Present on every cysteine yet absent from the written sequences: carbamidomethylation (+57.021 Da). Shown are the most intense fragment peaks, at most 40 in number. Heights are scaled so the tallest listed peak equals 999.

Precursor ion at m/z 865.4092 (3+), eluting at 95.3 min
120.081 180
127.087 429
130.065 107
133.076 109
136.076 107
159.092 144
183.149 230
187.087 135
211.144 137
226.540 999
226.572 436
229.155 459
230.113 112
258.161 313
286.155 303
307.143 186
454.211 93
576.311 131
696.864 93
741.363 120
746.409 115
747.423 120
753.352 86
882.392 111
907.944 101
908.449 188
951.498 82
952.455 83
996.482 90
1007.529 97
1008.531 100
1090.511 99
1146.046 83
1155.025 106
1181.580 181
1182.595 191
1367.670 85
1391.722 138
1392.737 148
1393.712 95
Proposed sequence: VWEDYSPLTHEEIIELDAFCK, good
Calculated mass: 2593.2047 Da
Mass error: +0.4 ppm
Bonds covered: 7 of 20
Source protein: Glycoside hydrolase (CBS1_09440, A0ABX5QUG4)
Precursor neutral mass: 2593.206 Da
Residues whose order the peaks leave open: V1-W2, D4-S6, P7-I14, L16-A18, C20-K21
Ions assigned:
120.081 180 Imm-F
127.087 429 ?
130.065 107 ?
133.076 109 ?
136.076 107 Imm-Y
159.092 144 Imm-W
183.149 230 ?
187.087 135 ?
211.144 137 ?
226.540 999 ?
226.572 436 ?
229.155 459 ?
230.113 112 ?
258.161 313 a2
286.155 303 b2
307.143 186 y2
454.211 93 y3
576.311 131 ?
696.864 93 ?
741.363 120 ?
746.409 115 ?
747.423 120 ?
753.352 86 y6
882.392 111 y7
907.944 101 y15++
908.449 188 y15++ isotope
951.498 82 ?
952.455 83 ?
996.482 90 ?
1007.529 97 ?
1008.531 100 ?
1090.511 99 y18++
1146.046 83 y19-H2O++
1155.025 106 y19++
1181.580 181 ?
1182.595 191 ?
1367.670 85 ?
1391.722 138 ?
1392.737 148 ?
1393.712 95 ?

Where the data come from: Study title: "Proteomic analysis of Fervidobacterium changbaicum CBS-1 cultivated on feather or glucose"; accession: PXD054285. Sample source (organism): Fervidobacterium changbaicum. Conditions of this sample: strain: CBS-1; genome: CP026721. The proteins had been digested by trypsin. The instrument used was Orbitrap Exploris 480.